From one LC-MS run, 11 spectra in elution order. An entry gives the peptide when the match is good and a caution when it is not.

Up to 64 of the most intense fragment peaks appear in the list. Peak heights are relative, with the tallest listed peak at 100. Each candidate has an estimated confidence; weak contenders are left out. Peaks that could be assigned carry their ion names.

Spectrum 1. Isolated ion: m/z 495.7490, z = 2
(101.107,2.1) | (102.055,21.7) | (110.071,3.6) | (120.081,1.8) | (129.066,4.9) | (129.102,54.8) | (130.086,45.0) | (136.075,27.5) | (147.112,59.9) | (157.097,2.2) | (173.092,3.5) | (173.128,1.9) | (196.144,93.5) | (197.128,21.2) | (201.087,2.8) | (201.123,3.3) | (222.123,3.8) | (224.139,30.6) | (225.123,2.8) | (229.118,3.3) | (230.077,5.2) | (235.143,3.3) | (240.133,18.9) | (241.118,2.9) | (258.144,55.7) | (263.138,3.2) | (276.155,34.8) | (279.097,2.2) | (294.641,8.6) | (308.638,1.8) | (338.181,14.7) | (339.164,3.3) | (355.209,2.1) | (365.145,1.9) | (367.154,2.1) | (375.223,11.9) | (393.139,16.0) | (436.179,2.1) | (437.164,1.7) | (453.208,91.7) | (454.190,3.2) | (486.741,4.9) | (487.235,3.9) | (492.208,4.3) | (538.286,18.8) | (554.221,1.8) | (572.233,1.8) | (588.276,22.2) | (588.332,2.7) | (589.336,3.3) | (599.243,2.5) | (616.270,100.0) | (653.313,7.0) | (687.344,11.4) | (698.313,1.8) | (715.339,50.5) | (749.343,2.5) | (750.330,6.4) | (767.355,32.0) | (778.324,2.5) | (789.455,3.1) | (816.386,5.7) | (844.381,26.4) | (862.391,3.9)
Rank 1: unidentified

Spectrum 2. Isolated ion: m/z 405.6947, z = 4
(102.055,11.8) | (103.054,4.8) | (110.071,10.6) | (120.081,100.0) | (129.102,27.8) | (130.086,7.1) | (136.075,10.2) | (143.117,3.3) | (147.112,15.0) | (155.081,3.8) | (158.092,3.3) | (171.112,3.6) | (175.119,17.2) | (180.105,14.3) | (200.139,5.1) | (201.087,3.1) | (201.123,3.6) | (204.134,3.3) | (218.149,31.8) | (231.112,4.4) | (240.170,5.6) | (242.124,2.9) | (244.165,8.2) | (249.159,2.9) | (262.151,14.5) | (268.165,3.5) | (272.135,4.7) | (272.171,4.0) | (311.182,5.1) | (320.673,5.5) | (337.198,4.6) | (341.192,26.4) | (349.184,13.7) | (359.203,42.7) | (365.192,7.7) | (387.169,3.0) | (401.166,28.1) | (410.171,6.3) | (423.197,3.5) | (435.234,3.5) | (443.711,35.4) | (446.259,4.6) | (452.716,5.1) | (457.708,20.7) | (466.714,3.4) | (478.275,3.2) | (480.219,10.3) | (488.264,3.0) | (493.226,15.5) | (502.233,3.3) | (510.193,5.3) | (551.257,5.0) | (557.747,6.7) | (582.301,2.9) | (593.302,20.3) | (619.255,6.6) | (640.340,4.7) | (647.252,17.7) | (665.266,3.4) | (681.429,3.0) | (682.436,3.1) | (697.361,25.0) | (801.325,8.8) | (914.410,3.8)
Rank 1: no peptide assigned

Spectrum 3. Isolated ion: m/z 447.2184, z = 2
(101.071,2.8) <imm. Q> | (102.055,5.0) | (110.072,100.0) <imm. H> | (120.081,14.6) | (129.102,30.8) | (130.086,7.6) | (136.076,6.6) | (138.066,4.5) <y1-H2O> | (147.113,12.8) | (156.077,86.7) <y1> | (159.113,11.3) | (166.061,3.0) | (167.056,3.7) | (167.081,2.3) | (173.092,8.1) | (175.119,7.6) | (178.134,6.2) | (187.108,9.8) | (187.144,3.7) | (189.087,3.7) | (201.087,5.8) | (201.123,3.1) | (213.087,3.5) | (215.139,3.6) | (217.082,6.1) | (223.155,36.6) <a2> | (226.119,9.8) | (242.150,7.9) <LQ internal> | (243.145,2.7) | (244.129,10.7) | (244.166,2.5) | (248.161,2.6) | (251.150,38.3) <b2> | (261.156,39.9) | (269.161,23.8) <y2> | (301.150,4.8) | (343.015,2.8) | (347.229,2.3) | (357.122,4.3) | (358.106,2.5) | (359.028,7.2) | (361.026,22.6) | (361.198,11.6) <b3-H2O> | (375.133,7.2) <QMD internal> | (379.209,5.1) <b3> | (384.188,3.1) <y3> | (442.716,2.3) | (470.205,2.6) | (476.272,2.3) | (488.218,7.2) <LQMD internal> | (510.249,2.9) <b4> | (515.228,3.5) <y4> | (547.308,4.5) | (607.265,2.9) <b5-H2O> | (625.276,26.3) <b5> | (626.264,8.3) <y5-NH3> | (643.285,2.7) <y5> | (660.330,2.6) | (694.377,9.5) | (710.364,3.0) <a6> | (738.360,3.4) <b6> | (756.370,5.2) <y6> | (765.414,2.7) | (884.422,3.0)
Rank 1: HLQMDIH (prob. 0.99)
Modified residues: none; Theoretical neutral mass: 892.4225 Da; Termini: one end was not made by the enzyme; Order not fixed by the main ion series: none

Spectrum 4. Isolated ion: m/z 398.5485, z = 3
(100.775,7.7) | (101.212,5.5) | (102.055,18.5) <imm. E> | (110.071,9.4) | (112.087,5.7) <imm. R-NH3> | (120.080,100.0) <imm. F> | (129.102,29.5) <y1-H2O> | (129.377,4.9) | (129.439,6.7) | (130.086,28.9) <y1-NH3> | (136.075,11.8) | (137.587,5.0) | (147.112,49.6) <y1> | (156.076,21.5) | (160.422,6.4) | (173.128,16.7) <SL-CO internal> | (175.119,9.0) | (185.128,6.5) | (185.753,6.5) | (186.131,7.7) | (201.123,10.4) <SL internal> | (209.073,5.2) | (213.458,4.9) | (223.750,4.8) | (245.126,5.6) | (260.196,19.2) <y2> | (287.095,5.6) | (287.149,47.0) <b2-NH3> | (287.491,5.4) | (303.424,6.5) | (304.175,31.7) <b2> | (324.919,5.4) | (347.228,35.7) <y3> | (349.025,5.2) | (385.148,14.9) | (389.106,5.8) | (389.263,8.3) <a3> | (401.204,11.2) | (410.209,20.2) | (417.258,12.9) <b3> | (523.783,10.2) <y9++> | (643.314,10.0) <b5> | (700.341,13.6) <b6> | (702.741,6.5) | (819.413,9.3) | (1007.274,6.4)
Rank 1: FRIED(-h2o)GFSLK (prob. 0.55); or FRIE(-h2o)DGFSLK (prob. 0.30)
The doubt is over which residue is modified.

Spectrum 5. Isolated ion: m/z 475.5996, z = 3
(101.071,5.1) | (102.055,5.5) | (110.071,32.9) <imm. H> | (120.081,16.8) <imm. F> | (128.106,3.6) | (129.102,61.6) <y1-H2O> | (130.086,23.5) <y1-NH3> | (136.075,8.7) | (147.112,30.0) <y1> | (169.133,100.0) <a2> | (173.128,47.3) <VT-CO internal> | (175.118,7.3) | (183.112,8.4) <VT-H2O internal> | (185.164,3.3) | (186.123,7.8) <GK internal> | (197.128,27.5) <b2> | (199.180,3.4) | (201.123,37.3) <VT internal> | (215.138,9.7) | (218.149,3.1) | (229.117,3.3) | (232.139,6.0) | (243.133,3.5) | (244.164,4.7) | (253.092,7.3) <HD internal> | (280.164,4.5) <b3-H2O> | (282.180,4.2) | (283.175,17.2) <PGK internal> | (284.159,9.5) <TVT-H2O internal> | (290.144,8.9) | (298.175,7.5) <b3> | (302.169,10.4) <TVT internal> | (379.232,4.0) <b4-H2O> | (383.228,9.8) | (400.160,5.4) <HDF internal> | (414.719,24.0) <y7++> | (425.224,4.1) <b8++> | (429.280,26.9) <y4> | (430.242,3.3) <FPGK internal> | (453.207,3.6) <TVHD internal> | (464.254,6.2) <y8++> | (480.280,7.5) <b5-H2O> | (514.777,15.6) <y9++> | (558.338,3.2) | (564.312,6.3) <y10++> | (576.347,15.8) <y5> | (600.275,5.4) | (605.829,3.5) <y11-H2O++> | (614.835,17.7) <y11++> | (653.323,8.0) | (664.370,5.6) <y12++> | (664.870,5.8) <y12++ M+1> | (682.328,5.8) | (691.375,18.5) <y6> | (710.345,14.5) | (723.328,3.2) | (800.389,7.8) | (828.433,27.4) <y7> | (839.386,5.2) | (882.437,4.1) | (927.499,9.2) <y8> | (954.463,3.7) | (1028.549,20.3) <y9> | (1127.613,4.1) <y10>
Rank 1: PVTVTVHDFPGKK (prob. 0.99)
Modified residues: none; Theoretical neutral mass: 1423.7823 Da; Termini: one end was not made by the enzyme; Order not fixed by the main ion series: P10-K12

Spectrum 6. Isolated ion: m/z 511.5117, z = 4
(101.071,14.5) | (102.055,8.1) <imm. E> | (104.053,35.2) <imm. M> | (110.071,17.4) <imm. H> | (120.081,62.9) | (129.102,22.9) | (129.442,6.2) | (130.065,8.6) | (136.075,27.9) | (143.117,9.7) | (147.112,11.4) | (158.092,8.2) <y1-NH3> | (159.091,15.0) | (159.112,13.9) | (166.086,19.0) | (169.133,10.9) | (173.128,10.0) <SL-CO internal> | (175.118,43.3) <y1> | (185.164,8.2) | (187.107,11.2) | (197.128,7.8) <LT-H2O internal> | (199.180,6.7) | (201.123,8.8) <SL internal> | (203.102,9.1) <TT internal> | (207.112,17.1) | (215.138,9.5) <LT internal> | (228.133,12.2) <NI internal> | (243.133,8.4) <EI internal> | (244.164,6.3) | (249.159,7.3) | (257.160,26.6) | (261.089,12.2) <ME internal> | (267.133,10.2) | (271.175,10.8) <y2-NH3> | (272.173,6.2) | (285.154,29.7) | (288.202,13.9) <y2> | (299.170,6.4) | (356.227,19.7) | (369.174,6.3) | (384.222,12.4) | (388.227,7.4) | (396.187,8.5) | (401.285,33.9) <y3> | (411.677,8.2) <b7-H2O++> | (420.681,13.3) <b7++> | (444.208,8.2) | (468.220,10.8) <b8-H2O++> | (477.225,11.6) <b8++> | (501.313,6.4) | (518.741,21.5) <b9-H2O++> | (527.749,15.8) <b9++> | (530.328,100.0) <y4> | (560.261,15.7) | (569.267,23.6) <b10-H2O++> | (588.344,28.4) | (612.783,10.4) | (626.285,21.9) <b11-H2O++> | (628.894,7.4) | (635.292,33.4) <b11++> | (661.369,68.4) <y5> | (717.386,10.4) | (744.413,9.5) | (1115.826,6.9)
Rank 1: (cam)-NNKDSHSLTTNIMEILR (prob. 0.30); or NNK(cam)DSHSLTTNIMEILR (prob. 0.25); or NNKDSH(cam)SLTTNIMEILR (prob. 0.15); or something unlisted (prob. 0.30)
The doubt is over which residue is modified.

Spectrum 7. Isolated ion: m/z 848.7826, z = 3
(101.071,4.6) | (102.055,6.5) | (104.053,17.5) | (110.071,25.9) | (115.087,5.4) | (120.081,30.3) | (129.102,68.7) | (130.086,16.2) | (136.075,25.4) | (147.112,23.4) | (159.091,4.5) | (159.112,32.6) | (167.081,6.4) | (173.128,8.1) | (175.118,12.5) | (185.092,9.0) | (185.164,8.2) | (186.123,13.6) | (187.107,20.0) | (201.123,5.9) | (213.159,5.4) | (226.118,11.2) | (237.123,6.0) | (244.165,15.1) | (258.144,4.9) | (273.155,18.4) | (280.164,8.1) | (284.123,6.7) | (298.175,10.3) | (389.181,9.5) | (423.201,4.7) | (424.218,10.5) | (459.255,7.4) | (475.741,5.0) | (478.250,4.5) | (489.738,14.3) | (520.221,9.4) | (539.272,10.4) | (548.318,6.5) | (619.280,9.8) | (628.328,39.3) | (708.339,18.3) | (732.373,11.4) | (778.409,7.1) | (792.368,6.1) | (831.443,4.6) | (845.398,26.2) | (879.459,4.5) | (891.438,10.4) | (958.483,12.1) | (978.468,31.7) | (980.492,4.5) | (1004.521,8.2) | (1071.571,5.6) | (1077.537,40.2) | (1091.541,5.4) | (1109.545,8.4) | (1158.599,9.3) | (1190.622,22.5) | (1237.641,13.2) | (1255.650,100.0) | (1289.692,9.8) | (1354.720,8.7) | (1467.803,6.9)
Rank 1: none found

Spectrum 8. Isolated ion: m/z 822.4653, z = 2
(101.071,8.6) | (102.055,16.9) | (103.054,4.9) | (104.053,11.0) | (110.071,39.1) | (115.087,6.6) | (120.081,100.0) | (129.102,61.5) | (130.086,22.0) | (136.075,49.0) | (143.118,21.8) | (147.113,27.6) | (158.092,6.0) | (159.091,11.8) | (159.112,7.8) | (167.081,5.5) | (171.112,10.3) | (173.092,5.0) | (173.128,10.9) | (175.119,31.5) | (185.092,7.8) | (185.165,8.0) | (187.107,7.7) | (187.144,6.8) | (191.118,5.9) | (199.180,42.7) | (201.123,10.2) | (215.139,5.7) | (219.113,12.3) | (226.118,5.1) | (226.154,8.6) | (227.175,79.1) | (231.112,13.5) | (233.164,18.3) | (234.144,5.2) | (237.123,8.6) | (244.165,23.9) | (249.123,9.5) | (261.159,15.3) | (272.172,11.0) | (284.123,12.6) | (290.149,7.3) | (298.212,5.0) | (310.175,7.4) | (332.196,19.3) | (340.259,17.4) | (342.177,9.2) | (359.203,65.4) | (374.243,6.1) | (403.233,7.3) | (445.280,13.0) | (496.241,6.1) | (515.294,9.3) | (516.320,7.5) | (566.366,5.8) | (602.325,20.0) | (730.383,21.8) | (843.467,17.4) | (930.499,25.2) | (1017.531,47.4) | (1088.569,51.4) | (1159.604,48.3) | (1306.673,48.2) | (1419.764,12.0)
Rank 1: no peptide assigned

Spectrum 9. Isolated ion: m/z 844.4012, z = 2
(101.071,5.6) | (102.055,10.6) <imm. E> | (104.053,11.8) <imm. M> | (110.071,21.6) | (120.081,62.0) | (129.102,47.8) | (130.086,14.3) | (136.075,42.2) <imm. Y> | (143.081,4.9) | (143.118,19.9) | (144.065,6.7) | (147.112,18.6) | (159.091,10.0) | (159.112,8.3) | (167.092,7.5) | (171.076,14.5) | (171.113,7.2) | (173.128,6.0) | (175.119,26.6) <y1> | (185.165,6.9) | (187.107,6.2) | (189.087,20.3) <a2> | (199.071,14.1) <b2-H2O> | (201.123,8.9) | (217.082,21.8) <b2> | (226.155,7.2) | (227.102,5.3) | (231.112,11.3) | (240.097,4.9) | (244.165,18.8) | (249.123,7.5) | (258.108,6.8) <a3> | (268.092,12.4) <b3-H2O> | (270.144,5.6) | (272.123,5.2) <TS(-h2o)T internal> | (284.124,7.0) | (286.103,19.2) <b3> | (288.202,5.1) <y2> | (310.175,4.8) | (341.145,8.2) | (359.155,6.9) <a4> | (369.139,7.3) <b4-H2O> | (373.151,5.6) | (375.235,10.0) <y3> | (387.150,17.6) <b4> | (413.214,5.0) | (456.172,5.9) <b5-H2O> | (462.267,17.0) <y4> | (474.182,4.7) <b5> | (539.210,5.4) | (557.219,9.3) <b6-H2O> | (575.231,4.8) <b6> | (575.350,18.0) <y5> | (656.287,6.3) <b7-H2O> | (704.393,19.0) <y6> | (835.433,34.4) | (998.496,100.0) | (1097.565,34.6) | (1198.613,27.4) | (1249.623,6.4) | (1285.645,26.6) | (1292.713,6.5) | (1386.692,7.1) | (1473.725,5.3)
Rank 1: DTS(-h2o)TSTVYM(ox)ELSSLR (prob. 0.70); or D(-h2o)TSTSTVYM(ox)ELSSLR (prob. 0.05); or DTST(-h2o)STVYM(ox)ELSSLR (prob. 0.05); or something unlisted (prob. 0.20)
The doubt is over which residue is modified.

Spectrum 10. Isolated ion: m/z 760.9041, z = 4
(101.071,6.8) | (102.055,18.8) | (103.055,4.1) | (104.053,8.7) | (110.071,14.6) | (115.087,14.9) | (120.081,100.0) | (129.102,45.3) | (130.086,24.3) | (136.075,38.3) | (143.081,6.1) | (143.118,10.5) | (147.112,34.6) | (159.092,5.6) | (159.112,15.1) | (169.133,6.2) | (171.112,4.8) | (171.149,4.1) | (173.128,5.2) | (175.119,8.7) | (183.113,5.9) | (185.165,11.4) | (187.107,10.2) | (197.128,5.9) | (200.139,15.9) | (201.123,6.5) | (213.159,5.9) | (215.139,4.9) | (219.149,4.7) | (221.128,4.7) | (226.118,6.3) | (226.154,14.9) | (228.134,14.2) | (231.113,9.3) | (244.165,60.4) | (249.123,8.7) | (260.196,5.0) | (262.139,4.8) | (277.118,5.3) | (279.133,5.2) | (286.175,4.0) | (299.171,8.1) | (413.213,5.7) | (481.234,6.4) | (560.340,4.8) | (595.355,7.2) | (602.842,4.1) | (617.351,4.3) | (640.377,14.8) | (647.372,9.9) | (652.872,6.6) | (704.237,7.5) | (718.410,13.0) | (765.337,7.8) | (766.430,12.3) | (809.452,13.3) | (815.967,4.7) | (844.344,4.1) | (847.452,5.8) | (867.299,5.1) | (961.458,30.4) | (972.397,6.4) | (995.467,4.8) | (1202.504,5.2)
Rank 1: no reliable match

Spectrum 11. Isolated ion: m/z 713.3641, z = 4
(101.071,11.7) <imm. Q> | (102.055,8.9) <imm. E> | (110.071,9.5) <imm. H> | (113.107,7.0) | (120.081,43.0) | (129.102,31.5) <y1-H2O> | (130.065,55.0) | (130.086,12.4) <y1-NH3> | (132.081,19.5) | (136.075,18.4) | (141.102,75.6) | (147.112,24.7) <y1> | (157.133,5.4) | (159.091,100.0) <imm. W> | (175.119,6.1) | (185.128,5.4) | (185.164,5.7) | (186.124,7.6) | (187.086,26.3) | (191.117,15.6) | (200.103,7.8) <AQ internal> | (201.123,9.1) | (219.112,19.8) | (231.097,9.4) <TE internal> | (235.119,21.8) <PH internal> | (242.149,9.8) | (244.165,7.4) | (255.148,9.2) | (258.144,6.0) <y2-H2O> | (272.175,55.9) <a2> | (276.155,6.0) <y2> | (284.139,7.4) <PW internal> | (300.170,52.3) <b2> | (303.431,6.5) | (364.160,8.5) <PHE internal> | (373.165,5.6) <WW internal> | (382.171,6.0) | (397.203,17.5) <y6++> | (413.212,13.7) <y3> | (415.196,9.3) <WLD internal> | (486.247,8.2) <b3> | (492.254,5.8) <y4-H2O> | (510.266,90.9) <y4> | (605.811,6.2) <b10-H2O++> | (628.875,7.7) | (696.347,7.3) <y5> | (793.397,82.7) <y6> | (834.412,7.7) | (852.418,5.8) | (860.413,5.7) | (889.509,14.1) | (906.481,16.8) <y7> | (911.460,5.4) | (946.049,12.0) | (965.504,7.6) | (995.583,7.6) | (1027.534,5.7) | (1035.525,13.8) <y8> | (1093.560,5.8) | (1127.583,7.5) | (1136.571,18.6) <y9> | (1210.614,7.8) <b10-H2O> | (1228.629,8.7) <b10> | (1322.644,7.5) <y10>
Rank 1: LWWLDLK(cm)SGAQATWTELPWPHEK (prob. 0.65); or something unlisted (prob. 0.35)

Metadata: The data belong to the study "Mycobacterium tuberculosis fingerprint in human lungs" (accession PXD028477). Species in the dataset: Homo sapiens and Mycobacterium tuberculosis H37Rv. Proof-of-concept study testing whether pulmonary tuberculosis can be diagnosed from exhaled breath condensate (EBC) by detecting Mycobacterium tuberculosis lipids, lipoarabinomannan and proteins. Label-free proteomics compared individual EBCs from smear-positive adult TB patients and culture- or smear-positive children with healthy adults, healthy children and adults with bacterial pneumonia, and followed some children during anti-TB treatment. Conditions of this sample: material: exhaled breath condensate; extract: total protein, trypsin digest. Digestion protease: trypsin. Instrument: Q Exactive HF-X.